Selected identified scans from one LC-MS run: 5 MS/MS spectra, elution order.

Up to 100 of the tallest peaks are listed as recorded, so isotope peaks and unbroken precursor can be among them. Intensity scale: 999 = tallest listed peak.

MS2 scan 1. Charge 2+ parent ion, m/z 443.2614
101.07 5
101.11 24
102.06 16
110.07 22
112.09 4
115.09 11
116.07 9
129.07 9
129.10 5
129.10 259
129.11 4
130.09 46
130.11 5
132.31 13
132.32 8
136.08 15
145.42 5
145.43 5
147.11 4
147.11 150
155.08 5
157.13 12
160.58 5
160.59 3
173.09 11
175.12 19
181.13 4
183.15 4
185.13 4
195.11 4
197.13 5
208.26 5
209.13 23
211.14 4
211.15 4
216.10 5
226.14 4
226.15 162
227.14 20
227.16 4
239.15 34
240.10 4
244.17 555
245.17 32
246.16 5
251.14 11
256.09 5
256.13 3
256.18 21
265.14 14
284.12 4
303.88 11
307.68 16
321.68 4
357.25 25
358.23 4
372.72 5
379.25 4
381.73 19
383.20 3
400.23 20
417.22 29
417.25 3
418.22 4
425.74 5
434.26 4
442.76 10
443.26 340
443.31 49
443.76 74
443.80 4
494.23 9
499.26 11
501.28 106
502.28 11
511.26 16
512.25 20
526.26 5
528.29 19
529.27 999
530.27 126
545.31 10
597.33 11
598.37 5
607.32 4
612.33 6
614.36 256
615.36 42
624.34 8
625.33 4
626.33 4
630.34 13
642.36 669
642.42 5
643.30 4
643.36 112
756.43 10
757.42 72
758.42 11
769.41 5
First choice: VRGSEIPK
ID confidence: 99%
Modified residues: none
Backbone bonds with an ion: 5 of 7
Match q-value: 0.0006
Organism: Homo sapiens
Peak annotations: b5 529.27, b6 642.36, y2 244.17, p^2 443.26, y1-18 129.10, a6 614.36, y2-18 226.15, y1 147.11, b5 13C 530.27, b6 13C 643.36, a5 501.28, p^2 13C 443.76, y1-17 130.09, a6 13C 615.36, b2-17 239.15, y2 13C 245.17, y3 357.25, Imm-K 101.11, b2 256.18, y2-17 227.14, b4 400.23, b5-17 512.25, b5-18 511.26, Imm-E 102.06, b5^2 265.14, y6 630.34, a5 13C 502.28, b6-18 624.34, y6-18 612.33, y1-18 13C 130.11, y7-17 769.41, p-18^2 434.26, int(IP-28) 183.15, b6-17 625.33, y2-18 13C 227.16, int(IP) 211.14, Imm-R-17 112.09, b6^2 321.68, b4-17 383.20

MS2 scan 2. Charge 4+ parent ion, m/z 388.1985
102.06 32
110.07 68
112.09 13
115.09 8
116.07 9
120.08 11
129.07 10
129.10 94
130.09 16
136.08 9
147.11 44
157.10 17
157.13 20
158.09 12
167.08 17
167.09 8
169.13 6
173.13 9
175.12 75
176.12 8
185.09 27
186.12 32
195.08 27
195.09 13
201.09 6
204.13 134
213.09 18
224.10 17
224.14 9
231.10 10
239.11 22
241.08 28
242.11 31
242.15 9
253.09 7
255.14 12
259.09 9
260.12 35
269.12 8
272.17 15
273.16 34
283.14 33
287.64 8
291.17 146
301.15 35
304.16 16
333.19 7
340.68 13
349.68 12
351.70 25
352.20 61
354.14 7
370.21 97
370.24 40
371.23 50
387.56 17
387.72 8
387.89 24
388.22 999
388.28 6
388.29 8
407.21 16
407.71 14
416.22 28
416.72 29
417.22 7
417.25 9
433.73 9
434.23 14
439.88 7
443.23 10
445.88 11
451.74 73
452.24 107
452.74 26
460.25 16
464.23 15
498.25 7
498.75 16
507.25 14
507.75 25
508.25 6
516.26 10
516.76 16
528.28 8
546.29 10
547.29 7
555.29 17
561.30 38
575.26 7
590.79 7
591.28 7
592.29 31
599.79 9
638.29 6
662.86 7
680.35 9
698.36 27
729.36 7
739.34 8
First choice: LTHDASNIHTSTPR
ID confidence: 99%
Modified residues: none
Backbone bonds with an ion: 8 of 13
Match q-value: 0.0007
Organism: Homo sapiens
Peak annotations: y1 175.12, Imm-H 110.07, b3 352.20, y5 561.30, y6 698.36, y4 460.25, y2 272.17, Imm-R-17 112.09, y6-18^2 340.68, y2-17 255.14, y1-17 158.09, y6^2 349.68, y12^3 445.88, y11^2 599.79, y6-18 680.35, b7 739.34, y1 13C 176.12, y11-18^2 590.79, y9-17^2 498.25, y11-18^2 13C 591.28

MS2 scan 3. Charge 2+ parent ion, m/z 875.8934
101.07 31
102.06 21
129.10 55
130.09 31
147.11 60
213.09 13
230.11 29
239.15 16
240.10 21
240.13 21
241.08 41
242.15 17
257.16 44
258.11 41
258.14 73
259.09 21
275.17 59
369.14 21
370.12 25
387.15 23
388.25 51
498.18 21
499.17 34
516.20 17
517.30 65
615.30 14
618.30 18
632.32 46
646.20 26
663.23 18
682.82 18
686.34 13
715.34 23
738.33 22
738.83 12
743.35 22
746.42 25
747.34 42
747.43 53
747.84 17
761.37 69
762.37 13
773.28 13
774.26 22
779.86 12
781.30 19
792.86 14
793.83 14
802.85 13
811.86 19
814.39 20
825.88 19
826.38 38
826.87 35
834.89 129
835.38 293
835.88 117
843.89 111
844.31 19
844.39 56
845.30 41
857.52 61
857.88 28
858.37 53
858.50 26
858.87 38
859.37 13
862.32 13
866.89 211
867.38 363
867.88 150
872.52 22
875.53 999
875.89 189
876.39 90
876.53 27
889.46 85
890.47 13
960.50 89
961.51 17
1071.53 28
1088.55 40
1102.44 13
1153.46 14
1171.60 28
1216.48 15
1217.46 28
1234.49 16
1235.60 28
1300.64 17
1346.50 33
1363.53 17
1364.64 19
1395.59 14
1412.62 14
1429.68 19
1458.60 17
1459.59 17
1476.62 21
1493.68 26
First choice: QEEEM(+15.99)QAKEDELQK
ID confidence: 99%
Modified residues: oxidation on M5
Backbone bonds with an ion: 13 of 13
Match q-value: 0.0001
Organism: Homo sapiens
Peak annotations: p-17^2 867.38, p-18^2 866.89, p^2 875.89, p-17^2 13C 867.88, p-64^2 843.89, p^2 13C 876.39, y8 960.50, y7 889.46, y2-17 258.14, y6 761.37, y4 517.30, y1 147.11, y2 275.17, p-64^2 13C 844.39, y1-18 129.10, y3 388.25, y5 632.32, y2-18 257.16, y12^2 747.34, b7-17 845.30, b2-17 241.08, b2 258.11, y9 1088.55, b4-17 499.17, b11-17 1346.50, a1 101.07, y1-17 130.09, a2 230.11, y9-17 1071.53, y10-64 1171.60, y10 1235.60, b10-17 1217.46, b5-17 646.20, y12 1493.68, b3-17 370.12, b3 387.15, y12-64^2 715.34, y6-18 743.35, b6-17 774.26, y12-18^2 738.33, Imm-E 102.06, int(EE) 259.09, b4-18 498.18, b2-18 240.10, b12 1476.62, b3-18 369.14, y12-64 1429.68, y13^2 811.86, b7-18 844.31, y11 1364.64, y11^2 682.82, b5 663.23, y10^2 618.30, b12-17 1459.59, y12^2 13C 747.84, y11-64 1300.64, b12-18 1458.60, b4 516.20, int(LQ) 242.15, b11 1363.53, b10 1234.49, b10-18 1216.48, b13-18^2 793.83, b12-64 1412.62, y5-17 615.30, y7 13C 890.47, b6-18 773.28, b7 862.32, b9-17 1102.44, y6 13C 762.37, y13-64^2 779.86, y12-18^2 13C 738.83

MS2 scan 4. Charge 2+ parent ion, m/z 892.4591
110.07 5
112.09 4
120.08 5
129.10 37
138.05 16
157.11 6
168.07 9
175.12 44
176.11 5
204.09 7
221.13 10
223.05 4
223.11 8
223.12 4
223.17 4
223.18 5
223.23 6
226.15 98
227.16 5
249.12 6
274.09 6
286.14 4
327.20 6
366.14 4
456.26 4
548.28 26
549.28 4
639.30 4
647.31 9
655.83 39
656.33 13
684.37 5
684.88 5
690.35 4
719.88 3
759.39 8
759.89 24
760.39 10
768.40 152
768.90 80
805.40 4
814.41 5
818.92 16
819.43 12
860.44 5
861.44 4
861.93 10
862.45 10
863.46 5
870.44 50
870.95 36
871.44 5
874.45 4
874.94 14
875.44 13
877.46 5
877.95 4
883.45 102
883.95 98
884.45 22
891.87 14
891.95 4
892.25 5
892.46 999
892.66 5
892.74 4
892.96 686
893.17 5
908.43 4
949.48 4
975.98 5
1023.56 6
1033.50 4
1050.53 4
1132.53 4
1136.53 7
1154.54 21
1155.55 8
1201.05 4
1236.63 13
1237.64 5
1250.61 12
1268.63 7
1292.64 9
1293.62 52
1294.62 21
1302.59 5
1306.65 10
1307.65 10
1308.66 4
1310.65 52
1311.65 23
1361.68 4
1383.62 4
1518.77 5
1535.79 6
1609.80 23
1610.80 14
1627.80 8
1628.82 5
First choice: FTPKPYTSSARPFER
ID confidence: 99%
Modified residues: none
Backbone bonds with an ion: 8 of 14
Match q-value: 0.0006
Organism: Homo sapiens
Peak annotations: p^2 892.46, p^2 13C 892.96, y13^2 768.40, p-18^2 883.45, p-18^2 13C 883.95, int(PK) 226.15, y13^2 13C 768.90, y11-17 1293.62, y11 1310.65, y1 175.12, y11^2 655.83, y4 548.28, y13-17^2 759.89, y11 13C 1311.65, b14 1609.80, y11-17 13C 1294.62, y14^2 818.92, b14 13C 1610.80, b11 1236.63, y11^2 13C 656.33, y14^2 13C 819.43, y13-17^2 13C 760.39, a2 221.13, y11-17^2 647.31, y11-18 1292.64, y13-18^2 759.39, int(TPK) 327.20, y13 1535.79, b2 249.12, y1-18 157.11, int(PK) 13C 227.16, y13-17 1518.77, b11 13C 1237.64, Imm-F 120.08, y9 1050.53, b4-18 456.26, y4 13C 549.28, b14^2 805.40, y8 949.48, y9-17 1033.50, Imm-R-17 112.09, y12^2 719.88

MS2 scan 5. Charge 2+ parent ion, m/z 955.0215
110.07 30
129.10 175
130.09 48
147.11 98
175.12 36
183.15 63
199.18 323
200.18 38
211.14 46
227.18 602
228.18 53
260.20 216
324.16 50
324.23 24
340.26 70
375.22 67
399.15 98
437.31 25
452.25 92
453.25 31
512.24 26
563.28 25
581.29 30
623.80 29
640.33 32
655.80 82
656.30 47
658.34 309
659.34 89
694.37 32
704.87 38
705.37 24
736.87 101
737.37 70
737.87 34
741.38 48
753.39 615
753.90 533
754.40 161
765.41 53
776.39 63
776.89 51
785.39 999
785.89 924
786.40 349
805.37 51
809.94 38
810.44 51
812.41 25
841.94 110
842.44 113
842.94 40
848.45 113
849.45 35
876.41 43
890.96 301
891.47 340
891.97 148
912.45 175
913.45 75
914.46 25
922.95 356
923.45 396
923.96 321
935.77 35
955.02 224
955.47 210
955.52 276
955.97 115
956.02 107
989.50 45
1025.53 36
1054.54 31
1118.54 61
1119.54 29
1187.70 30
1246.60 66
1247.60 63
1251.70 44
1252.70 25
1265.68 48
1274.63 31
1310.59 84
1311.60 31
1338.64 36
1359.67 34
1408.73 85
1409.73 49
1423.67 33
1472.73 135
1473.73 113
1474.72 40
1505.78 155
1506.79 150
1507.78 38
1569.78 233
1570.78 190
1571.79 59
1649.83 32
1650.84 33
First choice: IILPPEKELAM(+15.99)PGEDLK
ID confidence: 99%
Modified residues: oxidation on M11
Backbone bonds with an ion: 11 of 16
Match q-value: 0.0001
Organism: Homo sapiens
Peak annotations: y14^2 785.39, y14^2 13C 785.89, y14-64^2 753.39, b2 227.18, y14-64^2 13C 753.90, y14^2 13C2 786.40, a2 199.18, y6 658.34, p^2 13C 955.52, y14 1569.78, p^2 955.02, y2 260.20, y14 13C 1570.78, y1-18 129.10, y14-64^2 13C2 754.40, y14-64 1505.78, y14-64 13C 1506.79, y13 1472.73, y15^2 13C 842.44, y13 13C 1473.73, y15^2 841.94, p^2 13C2 956.02, y13^2 736.87, y1 147.11, int(PGED) 399.15, int(PPEK) 452.25, y6 13C 659.34, y13-64 1408.73, y13^2 13C 737.37, b3 340.26, y3 375.22, int(LP-28) 183.15, y14-18^2 776.39, y10 1118.54, y14 13C2 1571.79, b2 13C 228.18, y15-64^2 13C 810.44, y14-18^2 13C 776.89, y7 805.37, int(PPE) 324.16, y13-64 13C 1409.73, y1-17 130.09, y7-64 741.38, int(LP) 211.14, y9 989.50, b11 1251.70, y8 876.41, y15^2 13C2 842.94, a2 13C 200.18, y14-64 13C2 1507.78, y13-64^2 704.87, y15-64^2 809.94, y13^2 13C2 737.87, b15 13C 1650.84, b15 1649.83, y6-18 640.33, int(PPEKEL) 694.37, int(PPEK) 13C 453.25, y10-64 1054.54, int(PPEKE) 581.29, b11-64 1187.70, y10 13C 1119.54, int(PGEDL) 512.24, y8-64 812.41, b4 437.31, b11 13C 1252.70, int(ILP) 324.23, y13-64^2 13C 705.37

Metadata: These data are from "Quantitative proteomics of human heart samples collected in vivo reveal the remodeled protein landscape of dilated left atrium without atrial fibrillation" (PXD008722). The origin of the sample is Homo sapiens. Sample details: material: right atrium biopsy; clinical group: mitral valve regurgitation; fraction: 3. Proteins were subjected to digestion with trypsin. Fragmentation: HCD; instrument: Q Exactive.